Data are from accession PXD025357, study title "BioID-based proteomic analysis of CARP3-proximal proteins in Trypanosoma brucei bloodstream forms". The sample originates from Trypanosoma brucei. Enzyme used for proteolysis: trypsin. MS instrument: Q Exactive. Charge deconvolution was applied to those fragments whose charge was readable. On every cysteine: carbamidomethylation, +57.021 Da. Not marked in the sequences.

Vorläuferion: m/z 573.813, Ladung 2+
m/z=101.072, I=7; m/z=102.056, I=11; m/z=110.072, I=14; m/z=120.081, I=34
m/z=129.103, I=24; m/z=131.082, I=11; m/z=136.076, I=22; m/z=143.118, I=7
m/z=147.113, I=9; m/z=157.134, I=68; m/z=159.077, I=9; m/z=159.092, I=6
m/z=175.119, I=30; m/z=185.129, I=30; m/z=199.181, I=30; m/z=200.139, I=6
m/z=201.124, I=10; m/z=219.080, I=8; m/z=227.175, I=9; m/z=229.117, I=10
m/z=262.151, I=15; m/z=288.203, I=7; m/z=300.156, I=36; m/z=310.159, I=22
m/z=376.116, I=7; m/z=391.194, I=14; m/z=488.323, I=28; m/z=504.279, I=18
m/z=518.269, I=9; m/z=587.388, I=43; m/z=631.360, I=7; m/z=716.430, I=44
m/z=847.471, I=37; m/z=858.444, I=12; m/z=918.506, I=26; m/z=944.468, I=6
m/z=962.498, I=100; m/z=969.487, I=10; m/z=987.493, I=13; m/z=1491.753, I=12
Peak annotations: 175.119 [y1], 288.203 [y2], 488.323 [y4], 587.388 [y5], 716.430 [y6], 847.471 [y7], 962.498 [y8], 185.129 [b2], 300.156 [b3], 157.134 [a2], 199.181 [int(IL-CO)], 201.124 [int(SI)], 227.175 [int(IL)], 229.117 [int(LD)], 376.116 [int(DME)], 102.056 [imm E]
Matches:
#1 ALDMEVSILR [firm]
Elemental formula: C49H87N13O16S
Calculated monoisotopic mass: 1145.6114 Da
Neutral mass: 1145.611 Da
Residues the ladder does not order: A1-L2, S7-I8